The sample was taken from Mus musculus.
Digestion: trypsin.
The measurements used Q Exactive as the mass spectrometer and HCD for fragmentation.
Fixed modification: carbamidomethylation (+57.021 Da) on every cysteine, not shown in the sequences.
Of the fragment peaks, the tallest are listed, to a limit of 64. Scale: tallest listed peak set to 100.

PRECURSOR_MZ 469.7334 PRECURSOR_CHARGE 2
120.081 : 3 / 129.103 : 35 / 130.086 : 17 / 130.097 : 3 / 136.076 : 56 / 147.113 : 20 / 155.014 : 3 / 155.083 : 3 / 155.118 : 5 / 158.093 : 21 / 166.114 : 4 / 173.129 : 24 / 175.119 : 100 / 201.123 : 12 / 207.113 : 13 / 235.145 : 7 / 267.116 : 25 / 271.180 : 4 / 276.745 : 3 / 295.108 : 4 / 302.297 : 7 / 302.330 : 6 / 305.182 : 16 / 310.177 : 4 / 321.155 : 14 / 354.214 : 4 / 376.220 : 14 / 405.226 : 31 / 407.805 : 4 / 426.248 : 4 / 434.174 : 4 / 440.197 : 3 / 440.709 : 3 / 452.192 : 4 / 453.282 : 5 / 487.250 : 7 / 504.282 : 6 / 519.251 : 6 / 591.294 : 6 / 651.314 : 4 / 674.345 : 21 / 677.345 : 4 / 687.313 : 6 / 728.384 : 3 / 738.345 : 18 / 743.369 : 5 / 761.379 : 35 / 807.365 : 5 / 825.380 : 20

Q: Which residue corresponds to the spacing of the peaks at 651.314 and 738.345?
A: Gap 87.031: serine (S), residue mass 87.032.

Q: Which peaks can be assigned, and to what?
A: 147.113 y1 +K; 305.182 y3 +GT; 376.220 y4 +A; 504.282 y5 +Q; 651.314 y6 +M[Oxidation]; 738.345 y7 +S; 825.380 y8 +S; 201.123 b2 +LS; 129.103 y1-H2O; 130.086 y1-NH3; 487.250 y5-NH3; 674.345 y7-CH4SO; 761.379 y8-CH4SO; 807.365 y8-H2O; 173.129 a2; 434.174 int SM[Oxidation]QA

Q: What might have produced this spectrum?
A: LSSM[Oxidation]QAGTK
How sure: secure

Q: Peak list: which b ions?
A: b2.

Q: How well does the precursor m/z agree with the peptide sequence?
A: -1.7 ppm, based on a calculated m/z of 469.7342.

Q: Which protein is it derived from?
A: Transcobalamin-2 (Tcn2, O88968), residues 60 to 68.

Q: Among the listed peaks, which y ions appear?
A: y1, y3, y4, y5, y6, y7 and y8.